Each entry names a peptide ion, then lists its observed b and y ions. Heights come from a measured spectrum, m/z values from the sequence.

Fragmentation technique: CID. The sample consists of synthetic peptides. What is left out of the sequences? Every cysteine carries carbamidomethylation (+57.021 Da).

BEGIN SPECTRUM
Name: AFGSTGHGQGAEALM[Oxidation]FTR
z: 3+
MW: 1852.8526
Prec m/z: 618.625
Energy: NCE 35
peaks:
175.119	0.6 <y(1)+>
212.121	0.2 <y(3)++>
219.113	5.4 <b(2)+>
276.134	3.8 <b(3)+>
276.167	3.8 <y(2)+>
285.639	1.0 <y(4)++>
342.181	3.3 <y(5)++>
358.162	1.7 <b(8)++>
363.166	0.7 <b(4)+>
377.699	3.9 <y(6)++>
422.191	0.6 <b(9)++>
423.235	11.2 <y(3)+>
442.221	3.6 <y(7)++>
450.702	0.8 <b(10)++>
464.214	1.2 <b(5)+>
486.220	5.3 <b(11)++>
506.250	5.6 <y(9)++>
521.235	1.1 <b(6)+>
550.741	10.6 <b(12)++>
570.270	22.2 <y(4)+>
570.279	22.2 <y(10)++>
586.260	14.1 <b(13)++>
598.790	5.0 <y(11)++>
642.802	5.9 <b(14)++>
658.294	1.0 <b(7)+>
667.320	1.1 <y(12)++>
683.354	14.3 <y(5)+>
695.830	4.4 <y(13)++>
715.316	0.5 <b(8)+>
716.320	8.9 <b(15)++>
746.354	6.4 <y(14)++>
754.392	13.3 <y(6)+>
789.854	12.3 <b(16)++>
789.870	12.3 <y(15)++>
818.381	100.0 <y(16)++>
840.378	4.9 <b(17)++>
843.374	2.4 <b(9)+>
883.434	8.2 <y(7)+>
891.915	1.0 <y(17)++>
900.396	1.4 <b(10)+>
954.471	0.8 <y(8)+>
971.433	2.5 <b(11)+>
1011.493	2.5 <y(9)+>
1100.476	2.2 <b(12)+>
1171.513	2.7 <b(13)+>
1196.573	0.2 <y(11)+>
1284.597	0.4 <b(14)+>
1333.632	0.1 <y(12)+>
END SPECTRUM

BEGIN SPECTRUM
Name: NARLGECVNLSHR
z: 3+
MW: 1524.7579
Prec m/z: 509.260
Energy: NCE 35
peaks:
156.593	1.3 <y(2)++>
175.119	18.6 <y(1)+>
186.087	3.2 <b(2)+>
200.109	3.5 <y(3)++>
228.140	3.9 <b(4)++>
256.651	4.6 <y(4)++>
312.178	15.2 <y(2)+>
313.672	13.9 <y(5)++>
321.172	4.5 <b(6)++>
342.188	10.9 <b(3)+>
363.206	11.7 <y(6)++>
399.210	82.9 <y(3)+>
401.187	37.5 <b(7)++>
443.222	22.7 <y(7)++>
450.721	19.8 <b(8)++>
455.272	12.2 <b(4)+>
507.743	0.1 <y(8)++>
512.294	2.4 <y(4)+>
536.254	8.2 <y(9)++>
564.285	29.2 <b(10)++>
592.796	11.6 <y(10)++>
607.801	3.8 <b(11)++>
626.337	100.0 <y(5)+>
641.337	40.6 <b(6)+>
670.846	14.2 <y(11)++>
676.330	15.3 <b(12)++>
706.365	6.4 <y(12)++>
725.405	16.7 <y(6)+>
801.367	34.3 <b(7)+>
885.436	2.2 <y(7)+>
900.436	14.4 <b(8)+>
1014.479	7.5 <y(8)+>
1127.563	0.7 <b(10)+>
1214.595	1.1 <b(11)+>
END SPECTRUM

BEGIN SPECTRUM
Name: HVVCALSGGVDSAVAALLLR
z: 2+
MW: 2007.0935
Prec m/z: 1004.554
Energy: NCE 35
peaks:
288.203	1.8 <y(2)+>
336.203	4.4 <b(3)+>
401.287	9.5 <y(3)+>
496.234	8.9 <b(4)+>
514.371	12.6 <y(4)+>
548.266	3.9 <b(11)++>
564.343	1.9 <y(11)++>
567.271	19.9 <b(5)+>
585.408	19.2 <y(5)+>
621.364	1.9 <y(13)++>
627.301	1.3 <b(13)++>
656.445	31.6 <y(6)+>
680.355	58.1 <b(6)+>
712.354	4.6 <b(15)++>
721.422	5.9 <y(15)++>
747.872	7.2 <b(16)++>
755.514	16.8 <y(7)+>
756.941	10.7 <y(16)++>
767.387	40.5 <b(7)+>
804.414	25.4 <b(17)++>
824.408	25.2 <b(8)+>
826.551	18.9 <y(8)+>
860.956	8.1 <b(18)++>
881.430	26.1 <b(9)+>
886.490	12.0 <y(18)++>
913.583	52.9 <y(9)+>
917.498	11.5 <b(19)++>
980.498	40.1 <b(10)+>
1028.610	54.2 <y(10)+>
1095.525	30.3 <b(11)+>
1127.678	16.1 <y(11)+>
1182.557	14.0 <b(12)+>
1184.700	41.6 <y(12)+>
1241.721	90.2 <y(13)+>
1253.594	14.3 <b(13)+>
1328.753	100.0 <y(14)+>
1352.663	26.5 <b(14)+>
1423.700	15.9 <b(15)+>
1441.837	38.4 <y(15)+>
1494.737	17.9 <b(16)+>
1512.874	24.2 <y(16)+>
1607.821	15.3 <b(17)+>
1672.905	25.7 <y(17)+>
1720.905	3.3 <b(18)+>
1771.974	46.6 <y(18)+>
1833.989	8.1 <b(19)+>
1871.042	2.0 <y(19)+>
END SPECTRUM

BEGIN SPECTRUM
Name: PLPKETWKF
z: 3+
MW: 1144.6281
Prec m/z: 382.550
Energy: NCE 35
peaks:
166.086	3.9 <y(1)+>
211.144	10.5 <b(2)+>
218.650	1.3 <b(4)++>
283.171	1.7 <b(5)++>
291.158	0.3 <y(4)++>
294.181	1.9 <y(2)+>
308.197	0.3 <b(3)+>
333.695	1.0 <b(6)++>
419.727	1.3 <y(6)++>
426.734	0.2 <b(7)++>
436.292	0.7 <b(4)+>
468.253	100.0 <y(7)++>
480.261	1.5 <y(3)+>
490.782	2.0 <b(8)++>
524.795	5.3 <y(8)++>
565.334	0.3 <b(5)+>
581.308	2.5 <y(4)+>
666.382	0.1 <b(6)+>
710.351	2.4 <y(5)+>
838.446	0.3 <y(6)+>
852.461	0.3 <b(7)+>
935.499	0.1 <y(7)+>
END SPECTRUM

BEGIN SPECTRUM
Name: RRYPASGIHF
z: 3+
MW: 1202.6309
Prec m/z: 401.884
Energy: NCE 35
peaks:
152.076	0.1 <y(2)++>
157.108	0.7 <b(2)++>
166.086	6.8 <y(1)+>
237.129	0.2 <y(4)++>
238.640	0.9 <b(3)++>
280.645	0.2 <y(5)++>
287.166	0.2 <b(4)++>
303.145	4.5 <y(2)+>
313.210	0.7 <b(2)+>
316.164	0.1 <y(6)++>
322.685	0.5 <b(5)++>
364.690	0.6 <y(7)++>
366.201	1.0 <b(6)++>
394.712	6.9 <b(7)++>
416.229	0.4 <y(3)+>
446.222	0.3 <y(8)++>
451.254	100.0 <b(8)++>
473.251	0.6 <y(4)+>
476.273	0.5 <b(3)+>
519.783	65.1 <b(9)++>
524.272	0.1 <y(9)++>
560.283	1.6 <y(5)+>
573.326	1.2 <b(4)+>
631.320	0.4 <y(6)+>
644.363	0.1 <b(5)+>
728.373	0.6 <y(7)+>
731.395	0.1 <b(6)+>
788.416	0.7 <b(7)+>
891.436	0.2 <y(8)+>
901.500	0.4 <b(8)+>
END SPECTRUM

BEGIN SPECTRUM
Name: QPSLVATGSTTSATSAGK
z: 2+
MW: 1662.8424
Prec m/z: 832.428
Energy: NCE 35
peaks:
275.171	0.6 <y(3)+>
362.203	1.6 <y(4)+>
412.211	0.2 <y(9)++>
426.235	0.5 <b(4)+>
463.251	2.5 <y(5)+>
484.238	0.2 <y(11)++>
525.303	1.8 <b(5)+>
534.288	2.2 <y(6)+>
570.281	0.6 <y(13)++>
596.340	1.5 <b(6)+>
619.815	1.0 <y(14)++>
621.320	3.3 <y(7)+>
676.357	0.6 <y(15)++>
697.388	1.3 <b(7)+>
722.368	3.7 <y(8)+>
754.409	1.4 <b(8)+>
768.399	4.6 <y(17)++>
823.416	100.0 <y(9)+>
841.441	0.3 <b(9)+>
910.448	5.4 <y(10)+>
942.489	0.4 <b(10)+>
967.469	19.6 <y(11)+>
1043.537	0.3 <b(11)+>
1068.517	19.8 <y(12)+>
1130.569	0.5 <b(12)+>
1139.554	30.0 <y(13)+>
1201.606	0.3 <b(13)+>
1238.622	5.8 <y(14)+>
1302.654	0.8 <b(14)+>
1351.706	0.6 <y(15)+>
1389.686	0.2 <b(15)+>
1438.738	0.8 <y(16)+>
1460.723	0.4 <b(16)+>
1517.744	0.3 <b(17)+>
END SPECTRUM

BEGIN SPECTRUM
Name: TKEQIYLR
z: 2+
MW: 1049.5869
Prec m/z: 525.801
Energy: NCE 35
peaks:
175.119	3.7 <y(1)+>
230.150	18.9 <b(2)+>
244.129	0.2 <b(4)++>
282.679	0.1 <y(4)++>
288.203	5.9 <y(2)+>
300.671	0.2 <b(5)++>
346.708	0.1 <y(5)++>
359.193	12.9 <b(3)+>
382.203	0.4 <b(6)++>
411.229	0.5 <y(6)++>
451.266	23.5 <y(3)+>
475.277	19.9 <y(7)++>
487.251	2.6 <b(4)+>
564.350	17.6 <y(4)+>
600.335	6.3 <b(5)+>
692.409	35.8 <y(5)+>
763.398	3.3 <b(6)+>
821.452	100.0 <y(6)+>
876.483	4.0 <b(7)+>
949.547	0.3 <y(7)+>
END SPECTRUM